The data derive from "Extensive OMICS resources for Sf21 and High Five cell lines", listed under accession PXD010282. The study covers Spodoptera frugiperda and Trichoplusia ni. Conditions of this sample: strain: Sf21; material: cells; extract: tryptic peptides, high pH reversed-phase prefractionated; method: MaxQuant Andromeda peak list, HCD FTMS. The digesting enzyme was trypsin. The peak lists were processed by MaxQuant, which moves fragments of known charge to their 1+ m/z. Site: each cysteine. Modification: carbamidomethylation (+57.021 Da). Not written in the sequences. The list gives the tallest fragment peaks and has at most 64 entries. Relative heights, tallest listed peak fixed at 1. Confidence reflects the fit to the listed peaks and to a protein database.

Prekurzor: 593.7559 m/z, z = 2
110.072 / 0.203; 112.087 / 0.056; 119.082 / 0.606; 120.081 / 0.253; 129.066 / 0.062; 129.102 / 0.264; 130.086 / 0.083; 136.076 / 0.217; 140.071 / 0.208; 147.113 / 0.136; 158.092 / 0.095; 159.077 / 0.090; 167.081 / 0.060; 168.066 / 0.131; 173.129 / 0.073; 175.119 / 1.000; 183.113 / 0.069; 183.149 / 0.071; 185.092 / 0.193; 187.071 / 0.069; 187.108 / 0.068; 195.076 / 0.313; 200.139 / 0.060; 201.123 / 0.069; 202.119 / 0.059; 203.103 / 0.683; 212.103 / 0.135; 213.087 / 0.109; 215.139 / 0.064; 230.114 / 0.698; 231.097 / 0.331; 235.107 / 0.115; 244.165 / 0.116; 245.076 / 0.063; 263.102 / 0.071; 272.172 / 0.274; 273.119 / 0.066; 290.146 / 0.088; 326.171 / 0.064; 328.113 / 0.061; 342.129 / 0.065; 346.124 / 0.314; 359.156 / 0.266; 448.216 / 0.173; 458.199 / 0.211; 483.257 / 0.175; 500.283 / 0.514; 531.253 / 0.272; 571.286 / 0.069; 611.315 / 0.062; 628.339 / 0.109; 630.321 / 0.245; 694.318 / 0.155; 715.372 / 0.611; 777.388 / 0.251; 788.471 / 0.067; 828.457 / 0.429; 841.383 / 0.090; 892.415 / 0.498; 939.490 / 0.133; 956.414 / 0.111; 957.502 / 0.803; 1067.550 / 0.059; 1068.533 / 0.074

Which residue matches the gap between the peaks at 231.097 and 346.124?
Delta = 115.027; match: aspartate (D) (residue mass 115.027).

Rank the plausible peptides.
TEDFVM(ox)SADR
Reliability: 0.99
Alternatives: none

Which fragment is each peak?
112.087 = Imm-R-NH3 | 120.081 = Imm-F | 158.092 = y1-NH3 | 175.119 = y1 | 203.103 = a2 | 213.087 = b2-H2O | 231.097 = b2 | 273.119 = y2-NH3 | 290.146 = y2 | 328.113 = b3-H2O | 346.124 = b3 | 448.216 = y4 | 531.253 = y5-CH4SO | 630.321 = y6-CH4SO | 694.318 = y6 | 777.388 = y7-CH4SO | 841.383 = y7 | 892.415 = y8-CH4SO | 956.414 = y8

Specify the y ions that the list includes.
y1, y2, y4, y6, y7 and y8.

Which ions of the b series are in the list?
b2 and b3.